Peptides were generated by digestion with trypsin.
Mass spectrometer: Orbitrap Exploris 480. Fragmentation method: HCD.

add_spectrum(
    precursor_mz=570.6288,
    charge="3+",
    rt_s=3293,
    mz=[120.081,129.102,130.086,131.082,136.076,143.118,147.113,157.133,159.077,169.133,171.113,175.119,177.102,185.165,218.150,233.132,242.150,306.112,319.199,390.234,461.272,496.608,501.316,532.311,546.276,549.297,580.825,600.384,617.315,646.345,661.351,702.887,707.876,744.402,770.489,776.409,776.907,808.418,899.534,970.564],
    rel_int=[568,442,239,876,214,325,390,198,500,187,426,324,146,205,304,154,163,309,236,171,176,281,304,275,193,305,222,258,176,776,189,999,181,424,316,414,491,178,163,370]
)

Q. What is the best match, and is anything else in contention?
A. SAM[Oxidation]IMRPVFEAAATAK
Confidence in the match: 0.99

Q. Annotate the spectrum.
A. 702.887 y13++ | 131.082 a2 | 646.345 y12++ | 120.081 Imm-F | 159.077 b2 | 776.907 y14++ isotope | 129.102 y1-H2O | 744.402 y14-CH4SO++ | 776.409 y14++ | 147.113 y1 | 306.112 b3 | 549.297 p-CH4SO+++ | 218.150 y2 | 532.311 y6 | 130.086 y1-NH3 | 319.199 y3 | 580.825 y11++ | 661.351 y7 | 808.418 y8 | 461.272 y5 | 390.234 y4

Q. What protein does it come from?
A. Malate dehydrogenase (Oxaloacetate-decarboxylating) (NADP(+))., Phosphate acetyltransferase (Pden_2224, A1B472), residues 430 to 445.

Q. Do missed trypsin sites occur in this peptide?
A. There are none.

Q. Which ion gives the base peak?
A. The signal at m/z 702.887 corresponds to y13++, namely the last 13 residues (IMRPVFEAAATAK), charge 2+.

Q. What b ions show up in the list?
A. b2 and b3.